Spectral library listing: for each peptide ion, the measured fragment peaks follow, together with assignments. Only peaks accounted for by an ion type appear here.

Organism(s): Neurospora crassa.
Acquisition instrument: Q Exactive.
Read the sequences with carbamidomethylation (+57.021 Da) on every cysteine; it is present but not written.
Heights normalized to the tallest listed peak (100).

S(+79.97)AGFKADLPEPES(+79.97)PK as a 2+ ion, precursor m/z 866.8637
```text
- 1064.521/15 [y10-H3PO4]
- 998.485/4 [b10-H3PO4]
- 993.492/9 [y9-H3PO4]
- 976.447/8 [y8]
- 878.460/8 [y8-H3PO4]
- 863.358/10 [y7]
- 772.400/11 [b8-H3PO4]
- 765.385/50 [y7-H3PO4]
- 659.318/14 [b7-H3PO4]
- 637.258/16 [y5]
- 544.287/11 [b6-H3PO4]
- 539.285/44 [y5-H3PO4]
- 411.160/4 [y3]
- 345.156/10 [b4-H3PO4]
- 313.186/18 [y3-H3PO4]
- 244.166/31 [y2]
- 226.156/13 [y2-H2O]
- 198.088/18 [b3-H3PO4]
- 147.113/20 [y1]
- 130.087/13 [y1-NH3]
- 129.103/100 [y1-H2O]
- 120.081/42 [immonium F]
- 102.056/9 [immonium E]
```
Chance of being right: 99%